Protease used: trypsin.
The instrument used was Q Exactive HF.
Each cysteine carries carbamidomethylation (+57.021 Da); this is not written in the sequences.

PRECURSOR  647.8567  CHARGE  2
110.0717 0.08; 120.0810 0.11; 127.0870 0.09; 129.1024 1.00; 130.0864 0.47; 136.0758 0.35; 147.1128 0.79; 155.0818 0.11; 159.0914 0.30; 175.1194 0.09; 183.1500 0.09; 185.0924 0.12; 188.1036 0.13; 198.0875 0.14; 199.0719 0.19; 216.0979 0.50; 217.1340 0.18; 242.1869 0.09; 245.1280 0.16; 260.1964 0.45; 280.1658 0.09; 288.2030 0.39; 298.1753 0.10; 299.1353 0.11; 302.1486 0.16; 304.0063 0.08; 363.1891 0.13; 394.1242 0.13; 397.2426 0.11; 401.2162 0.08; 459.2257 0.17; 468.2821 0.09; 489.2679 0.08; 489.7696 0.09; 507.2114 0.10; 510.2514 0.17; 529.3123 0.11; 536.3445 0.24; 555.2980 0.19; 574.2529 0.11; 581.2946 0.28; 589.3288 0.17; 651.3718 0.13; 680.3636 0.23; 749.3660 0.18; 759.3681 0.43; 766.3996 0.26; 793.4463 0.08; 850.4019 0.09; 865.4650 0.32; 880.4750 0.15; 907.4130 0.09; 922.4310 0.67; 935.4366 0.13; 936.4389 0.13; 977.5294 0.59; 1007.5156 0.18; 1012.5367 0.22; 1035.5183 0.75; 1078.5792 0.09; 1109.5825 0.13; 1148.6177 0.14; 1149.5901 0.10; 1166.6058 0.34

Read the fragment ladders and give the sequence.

Precursor m/z 647.8567 at 2+ works out to 1293.699 Da neutral mass.

Reading the y ions from the C-terminus, with water plus a proton (19.018) as the start:
y1 147.1128: +128.0950 = K
y2 260.1964: +113.0836 = L/I
y4 536.3445: +276.1481 = a mass that would fit L/I + Y
y5 651.3718: +115.0273 = D
y6 766.3996: +115.0278 = D
y7 865.4650: +99.0654 = V
y8 1012.5367: +147.0717 = F
y9 1109.5825: +97.0458 = P
y10 1166.6058: +57.0233 = G
From the final y ion to the whole peptide (MH+): 128.10 = K

Reading the b ions from the N-terminus, with a proton (1.007) as the start:
b 529.3123: +528.3050 = an unread stretch
b 759.3681: +230.0558 = tentatively D + D
b 922.4310: +163.0629 = Y
b 1035.5183: +113.0873 = L/I
End of the b ladder to MH+ - H2O: 241.18 = a mass that would fit K + L/I

The sequence assigned to this spectrum is KGPFVDDYLIK, and its computed mass is 1293.697 Da. Caveat: nothing in these steps tells L from I.

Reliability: almost certain, 99%
Ion assignments: 120.08 -> immonium F, 127.09 -> internal GP-CO, 129.10 -> y1-H2O, 130.09 -> y1-NH3, 136.08 -> immonium Y, 147.11 -> y1, 155.08 -> internal GP, 217.13 -> internal PF-CO, 242.19 -> y2-H2O, 245.13 -> internal PF, 260.20 -> y2, 302.15 -> internal GPF, 394.12 -> internal DDY, 401.22 -> internal GPFV, 459.23 -> internal PFVD, 507.21 -> internal DDYL, 529.31 -> b5, 536.34 -> y4, 555.30 -> y9^2, 574.25 -> internal PFVDD, 651.37 -> y5, 749.37 -> y6-NH3, 759.37 -> b7, 766.40 -> y6, 865.47 -> y7, 922.43 -> b8, 1007.52 -> a9, 1012.54 -> y8, 1035.52 -> b9, 1109.58 -> y9, 1149.59 -> y10-NH3, 1166.61 -> y10